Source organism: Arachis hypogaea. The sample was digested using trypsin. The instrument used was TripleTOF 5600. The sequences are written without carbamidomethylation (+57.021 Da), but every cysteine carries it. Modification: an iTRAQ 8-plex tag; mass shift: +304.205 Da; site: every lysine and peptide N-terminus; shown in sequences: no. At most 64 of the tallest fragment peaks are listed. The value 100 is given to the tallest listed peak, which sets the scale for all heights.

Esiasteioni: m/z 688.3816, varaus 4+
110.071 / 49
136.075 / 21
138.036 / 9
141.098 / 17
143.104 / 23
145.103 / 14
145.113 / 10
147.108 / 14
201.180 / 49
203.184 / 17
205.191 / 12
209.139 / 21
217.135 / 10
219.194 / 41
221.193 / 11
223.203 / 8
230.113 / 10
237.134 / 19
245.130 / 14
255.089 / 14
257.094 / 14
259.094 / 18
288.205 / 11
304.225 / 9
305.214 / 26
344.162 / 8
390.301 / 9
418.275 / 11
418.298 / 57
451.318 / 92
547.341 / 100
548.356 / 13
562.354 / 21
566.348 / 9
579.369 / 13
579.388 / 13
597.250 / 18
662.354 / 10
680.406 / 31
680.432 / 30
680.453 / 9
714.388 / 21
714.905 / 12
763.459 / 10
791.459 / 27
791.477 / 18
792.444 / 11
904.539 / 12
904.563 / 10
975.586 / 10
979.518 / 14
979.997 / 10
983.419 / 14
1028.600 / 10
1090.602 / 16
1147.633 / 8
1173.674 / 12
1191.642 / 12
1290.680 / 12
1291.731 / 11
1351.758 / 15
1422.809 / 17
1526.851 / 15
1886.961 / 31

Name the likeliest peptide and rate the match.
LEPFIADTVHVMNDAITQK
Assignment confidence: confident, 99%

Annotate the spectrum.
mz,ion
110.071,immonium H
209.139,VH-CO internal
217.135,PF-CO internal
230.113,TQ internal
237.134,VH internal
245.130,PF internal
305.214,tag ion
390.301,a1
418.298,b1
451.318,y1
547.341,b2
562.354,y2-NH3
579.369,y2
662.354,y9^2
680.432,y3
714.388,b10^2
763.459,a4
791.459,b4
904.539,b5
975.586,b6
979.518,b15^2
1090.602,b7
1191.642,b8
1526.851,b11
1886.961,b14

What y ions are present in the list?
y1, y2, y3 and y9.

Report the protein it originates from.
Adenylosuccinate synthetase, chloroplastic (PURA, A0A444ZJY2), residues 258 to 276.

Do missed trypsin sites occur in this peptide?
No site was missed.